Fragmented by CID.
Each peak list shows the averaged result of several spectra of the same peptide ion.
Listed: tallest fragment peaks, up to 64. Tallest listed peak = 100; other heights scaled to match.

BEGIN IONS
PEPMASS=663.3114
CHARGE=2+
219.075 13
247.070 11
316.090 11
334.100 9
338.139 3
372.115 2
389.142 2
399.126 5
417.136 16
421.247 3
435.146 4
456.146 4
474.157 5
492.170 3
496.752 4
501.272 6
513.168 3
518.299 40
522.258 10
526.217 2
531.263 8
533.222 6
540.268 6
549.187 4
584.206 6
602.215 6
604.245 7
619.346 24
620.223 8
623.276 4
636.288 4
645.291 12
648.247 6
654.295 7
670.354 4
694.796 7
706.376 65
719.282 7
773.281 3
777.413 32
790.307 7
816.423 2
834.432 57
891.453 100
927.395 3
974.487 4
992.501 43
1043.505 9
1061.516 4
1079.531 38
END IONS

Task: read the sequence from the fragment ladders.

At charge 2+, a precursor m/z of 663.3114 gives a neutral mass of 1324.608 Da.

The y series is read from the C-terminus and starts from water plus a proton (19.018):
y? 421.247: +402.229 = a stretch of undetermined residues
y? 518.299: +97.052 = P
y? 619.346: +101.047 = T
y? 706.376: +87.030 = S
y? 777.413: +71.037 = A
y? 834.432: +57.019 = G
y? 891.453: +57.021 = G
y? 992.501: +101.048 = T
y? 1079.531: +87.030 = S
What is left from the last y ion to MH+: 246.08 = a gap, perhaps D + M, or M(+15.99) + V

b ladder from the N-terminus, baseline proton = 1.007:
b2 247.070: +246.063 = a gap, perhaps D + M
b3 334.100: +87.030 = S
b4 435.146: +101.046 = T
b5 492.170: +57.024 = G
b6 549.187: +57.017 = G
b7 620.223: +71.036 = A

So far the sequence reads (246.063 Da)STGGASTP(402.229 Da), with masses in place of the unread parts.

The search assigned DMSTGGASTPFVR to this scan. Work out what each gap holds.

246.063: DM, 246.067 by calculation
402.229: FVR, 402.238 by calculation
Calculated mass 1324.608 Da; observed 1324.608 Da.

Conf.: 99%
Fragment annotation: a2 219.075, b2 247.070, b3-H2O 316.090, b3 334.100, b4-H2O 417.136, y3 421.247, b4 435.146, b5-H2O 474.157, b5 492.170, y10++ 496.752, y4-NH3 501.272, y4 518.299, y11-H2O++ 531.263, y11++ 540.268, b6 549.187, b7-H2O 602.215, y5 619.346, b7 620.223, precursor-H2O++ 654.295, y6 706.376, y7 777.413, y8-H2O 816.423, y8 834.432, y9 891.453, y10-H2O 974.487, y10 992.501, y11-H2O 1061.516, y11 1079.531